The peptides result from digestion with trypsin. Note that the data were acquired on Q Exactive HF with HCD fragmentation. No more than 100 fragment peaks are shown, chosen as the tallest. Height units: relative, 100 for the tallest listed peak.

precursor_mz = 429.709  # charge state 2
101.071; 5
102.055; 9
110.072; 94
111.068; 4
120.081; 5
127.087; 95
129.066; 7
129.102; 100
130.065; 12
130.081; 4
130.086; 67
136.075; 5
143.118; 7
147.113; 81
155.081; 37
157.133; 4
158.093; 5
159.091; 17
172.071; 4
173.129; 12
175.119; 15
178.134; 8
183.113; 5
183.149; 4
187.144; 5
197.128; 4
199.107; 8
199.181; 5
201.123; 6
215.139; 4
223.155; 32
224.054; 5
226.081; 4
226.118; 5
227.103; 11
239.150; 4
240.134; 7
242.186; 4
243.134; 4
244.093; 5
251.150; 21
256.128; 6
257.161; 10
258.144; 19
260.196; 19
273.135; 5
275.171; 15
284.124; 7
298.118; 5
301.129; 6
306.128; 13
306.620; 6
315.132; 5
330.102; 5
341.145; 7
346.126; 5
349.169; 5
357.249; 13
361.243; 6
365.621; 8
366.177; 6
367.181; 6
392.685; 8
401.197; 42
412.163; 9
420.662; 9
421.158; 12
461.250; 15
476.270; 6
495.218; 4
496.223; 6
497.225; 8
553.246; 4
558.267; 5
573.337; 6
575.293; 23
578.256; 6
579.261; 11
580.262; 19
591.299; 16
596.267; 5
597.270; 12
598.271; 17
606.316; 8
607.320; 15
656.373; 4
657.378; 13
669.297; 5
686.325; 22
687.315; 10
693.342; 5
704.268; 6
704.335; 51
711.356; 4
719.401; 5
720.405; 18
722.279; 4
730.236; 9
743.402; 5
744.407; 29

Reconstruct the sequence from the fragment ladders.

Precursor record: m/z 429.709 | charge 2+ | neutral mass 857.403 Da.

For the y series, read from the C-terminus and start from water plus a proton (19.018):
y1 147.113: +128.095 = K
y2 275.171: +128.058 = Q
y3 461.250: +186.079 = W
y4 575.293: +114.043 = N
y5 704.335: +129.042 = E
Subtracting the last y ion from MH+: 154.08 = a gap consistent with G + P

b series, reading in from the N-terminus, initial value a proton (1.007):
b2 155.081: +154.074 = a gap consistent with G + P
b3 284.124: +129.043 = E

Combined: <154.074>ENWQK. These steps give only the mass of each gap.

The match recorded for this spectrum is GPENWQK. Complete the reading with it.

- GP: calculated 154.074, observed 154.074
The peptide's calculated mass is 857.403 Da.

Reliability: 0.99
Peak identities: 129.102 (y1-H2O); 127.087 (a2); 147.113 (y1); 130.086 (y1-NH3); 704.335 (y5); 401.197 (y6 2+); 155.081 (b2); 575.293 (y4); 686.325 (y5-H2O); 258.144 (y2-NH3); 159.091 (immonium W); 275.171 (y2); 461.250 (y3); 257.161 (y2-H2O); 687.315 (y5-NH3); 102.055 (immonium E); 392.685 (y6-NH3 2+); 284.124 (b3); 341.145 (PEN internal); 256.128 (a3); 101.071 (immonium Q); 558.267 (y4-NH3)
Probably mixed in: HIDETLK (2+), giving 251.150 (b2); 260.196 (y2); 361.243 (y3); 366.177 (b3); 495.218 (b4); 596.267 (b5)